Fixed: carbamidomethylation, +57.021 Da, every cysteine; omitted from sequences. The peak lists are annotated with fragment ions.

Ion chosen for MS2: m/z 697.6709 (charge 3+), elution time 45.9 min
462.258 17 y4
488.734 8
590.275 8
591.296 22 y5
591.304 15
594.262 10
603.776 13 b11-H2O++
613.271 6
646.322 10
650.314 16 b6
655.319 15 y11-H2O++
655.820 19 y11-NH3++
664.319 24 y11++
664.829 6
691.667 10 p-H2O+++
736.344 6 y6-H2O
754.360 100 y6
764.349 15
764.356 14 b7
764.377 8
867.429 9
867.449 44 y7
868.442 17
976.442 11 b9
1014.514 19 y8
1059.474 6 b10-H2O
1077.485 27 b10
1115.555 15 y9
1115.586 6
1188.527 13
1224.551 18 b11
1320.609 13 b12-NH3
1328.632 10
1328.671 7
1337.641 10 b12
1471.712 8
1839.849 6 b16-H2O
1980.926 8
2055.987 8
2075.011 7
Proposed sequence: GKDVSYNPDTFIYEIDSK - 90%
Modifications: none | Chemical formula: C94H139N21O33 | Error: +3.1 ppm | Explained intensity: 71% | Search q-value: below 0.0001 | Order taken from the database: G1-Y6, P8-D9, I15-K18

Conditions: In terms of species, the sample is from Chryseobacterium nematophagum. Sample conditions: material: culture supernatant (secreted proteins); genotype: wild type; time: overnight culture; extract: TCA precipitation. The peptides result from digestion with trypsin. Recorded on timsTOF HT.